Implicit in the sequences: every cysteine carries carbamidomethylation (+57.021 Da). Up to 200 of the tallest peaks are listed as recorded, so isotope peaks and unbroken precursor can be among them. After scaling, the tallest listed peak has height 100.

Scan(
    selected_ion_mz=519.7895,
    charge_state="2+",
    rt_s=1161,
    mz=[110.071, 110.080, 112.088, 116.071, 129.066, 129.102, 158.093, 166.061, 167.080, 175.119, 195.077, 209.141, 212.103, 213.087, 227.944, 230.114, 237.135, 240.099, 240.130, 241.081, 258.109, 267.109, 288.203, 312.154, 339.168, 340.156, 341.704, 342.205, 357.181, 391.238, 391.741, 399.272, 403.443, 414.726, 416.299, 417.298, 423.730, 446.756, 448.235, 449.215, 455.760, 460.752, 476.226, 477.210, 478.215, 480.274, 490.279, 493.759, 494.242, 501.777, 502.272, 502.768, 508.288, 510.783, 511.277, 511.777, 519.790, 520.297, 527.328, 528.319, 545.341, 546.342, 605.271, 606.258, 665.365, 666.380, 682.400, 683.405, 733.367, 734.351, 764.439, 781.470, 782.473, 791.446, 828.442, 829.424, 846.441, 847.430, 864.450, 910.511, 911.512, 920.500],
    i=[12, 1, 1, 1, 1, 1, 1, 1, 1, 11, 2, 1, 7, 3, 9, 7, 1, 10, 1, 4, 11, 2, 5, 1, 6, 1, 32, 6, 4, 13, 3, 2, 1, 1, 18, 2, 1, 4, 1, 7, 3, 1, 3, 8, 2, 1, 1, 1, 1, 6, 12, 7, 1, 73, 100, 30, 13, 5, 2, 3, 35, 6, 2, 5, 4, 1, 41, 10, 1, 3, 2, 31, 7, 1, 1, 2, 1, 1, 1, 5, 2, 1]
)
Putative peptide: QEVHLVSAR (75%)
Observed mass: 1037.564 Da
Fragment ions: 175.12: y1, 545.34: y5, 682.40: y6, 341.70: y6(2+), 781.47: y7, 391.24: y7(2+), 910.51: y8, 455.76: y8(2+), 258.11: b2, 357.18: b3, 158.09: y1-NH3, 527.33: y5-H2O, 528.32: y5-NH3, 764.44: y7-NH3, 446.76: y8-H2O(2+), 240.10: b2-H2O, 241.08: b2-NH3, 339.17: b3-H2O, 476.23: b4-H2O, 477.21: b4-NH3, 846.44: b8-H2O, 847.43: b8-NH3, 423.73: b8-H2O(2+), 230.11: a2, 510.78: p-H2O(2+), 511.28: p-NH3(2+), 519.79: p(2+), 209.14: internal-VH-CO, 237.14: internal-VH, 110.07: imm(H), 112.09: imm(R-NH3), 342.21: y6(2+) iso1, 391.74: y7(2+) iso1, 478.22: b4-NH3 iso1, 511.78: p-NH3(2+) iso1, 520.30: p(2+) iso1, 546.34: y5 iso1, 683.41: y6 iso1, 782.47: y7 iso1, 911.51: y8 iso1

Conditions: Species listed for the study: Mus musculus and Heterocephalus glaber. Recorded for this sample: extract: in-gel tryptic digest. The digest was prepared with trypsin. Spectra were acquired by HCD fragmentation; the instrument was Orbitrap Exploris 480.